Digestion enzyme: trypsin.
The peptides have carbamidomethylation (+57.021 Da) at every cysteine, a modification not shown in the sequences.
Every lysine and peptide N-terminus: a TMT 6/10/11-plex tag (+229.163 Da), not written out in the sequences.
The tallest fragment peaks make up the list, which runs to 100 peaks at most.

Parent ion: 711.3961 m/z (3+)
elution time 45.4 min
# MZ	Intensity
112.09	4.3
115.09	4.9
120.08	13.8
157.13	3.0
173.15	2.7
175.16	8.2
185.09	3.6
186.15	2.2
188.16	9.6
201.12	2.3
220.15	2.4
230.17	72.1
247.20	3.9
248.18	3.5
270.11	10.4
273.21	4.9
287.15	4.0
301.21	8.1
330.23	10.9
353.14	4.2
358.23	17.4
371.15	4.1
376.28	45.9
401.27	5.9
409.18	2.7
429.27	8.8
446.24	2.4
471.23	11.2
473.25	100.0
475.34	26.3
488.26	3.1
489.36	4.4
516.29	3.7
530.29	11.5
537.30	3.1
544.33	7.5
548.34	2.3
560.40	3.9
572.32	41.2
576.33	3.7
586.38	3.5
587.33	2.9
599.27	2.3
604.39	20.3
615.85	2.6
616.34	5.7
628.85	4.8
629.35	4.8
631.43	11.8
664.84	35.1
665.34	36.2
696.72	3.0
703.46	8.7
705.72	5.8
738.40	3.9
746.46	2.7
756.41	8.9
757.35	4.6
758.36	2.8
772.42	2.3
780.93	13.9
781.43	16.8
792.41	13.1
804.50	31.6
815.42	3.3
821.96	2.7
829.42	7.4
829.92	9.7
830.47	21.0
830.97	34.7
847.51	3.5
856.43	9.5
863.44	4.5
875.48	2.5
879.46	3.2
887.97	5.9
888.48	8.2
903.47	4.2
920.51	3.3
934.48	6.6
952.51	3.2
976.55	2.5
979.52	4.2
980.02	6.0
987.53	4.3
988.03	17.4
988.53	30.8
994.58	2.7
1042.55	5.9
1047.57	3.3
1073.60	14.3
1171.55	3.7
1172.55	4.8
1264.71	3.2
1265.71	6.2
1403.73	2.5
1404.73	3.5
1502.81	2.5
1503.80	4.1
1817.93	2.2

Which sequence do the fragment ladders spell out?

The precursor ion at m/z 711.3961 carries charge 3+, so its neutral mass is 2131.166 Da.

y-ion series, C-terminus onward, starting at 19.018 (water plus a proton):
y1 376.28: +357.26 = K(+229.16)
y2 475.34: +99.06 = V
y3 604.39: +129.05 = E
y4 703.46: +99.07 = V
y5 804.50: +101.04 = T
y7 976.55: +172.05 = a gap, perhaps D + G
y8 1073.60: +97.05 = P
Last y ion to MH+: 1058.57 = a stretch that the mass alone does not identify

b series, reading in from the N-terminus, initial value a proton (1.007):
b1 358.23: +357.22 = Q with the terminal +229.16
b2 473.25: +115.02 = D
b3 572.32: +99.07 = V
b5 756.41: +184.09 = a gap, perhaps P + S
b6 903.47: +147.06 = F

Given the precursor mass, the b ion at 903.47 and the y ion at 1073.60 break bonds that are 156.11 apart: R

From these steps alone: QDV<184.09>FRP<172.05>TVEVK.

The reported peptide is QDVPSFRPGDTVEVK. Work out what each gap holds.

Gap 184.09 -> PS (184.085)
Gap 172.05 -> GD (172.048)
The whole peptide comes to 2131.168 Da, against 2131.166 measured.

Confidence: very strong
Peaks accounted for: {"112.09": "R-NH3 immonium", "120.08": "F immonium", "185.09": "int PS", "201.12": "int TV", "230.17": "tag ion", "270.11": "int PGD", "330.23": "a1", "358.23": "b1", "371.15": "int PGDT", "376.28": "y1", "473.25": "b2", "475.34": "y2", "488.26": "int PSFR", "530.29": "b7++", "537.30": "y8++", "544.33": "a3", "572.32": "b3", "586.38": "y3-H2O", "599.27": "int PGDTVE", "604.39": "y3", "664.84": "b10++", "665.34": "b10++ isotope", "703.46": "y4", "705.72": "p-NH3+++", "738.40": "b5-H2O", "756.41": "b5", "772.42": "y12-NH3++", "780.93": "y12++", "781.43": "y12++ isotope", "804.50": "y5", "829.42": "b13++", "829.92": "b13++ isotope", "830.47": "y13++", "830.97": "y13++ isotope", "875.48": "a6", "879.46": "y14-NH3++", "887.97": "y14++", "888.48": "y14++ isotope", "903.47": "b6", "976.55": "y7", "1042.55": "b7-NH3", "1073.60": "y8"}
Probably mixed in: AQFTDAAIK (2+), giving b2 429.27, y2 489.36, y3 560.40, b3 576.33, y4 631.43, y5 746.46, b5 792.41, y6 847.51, b6 863.44, b7 934.48, y7 994.58, b8 1047.57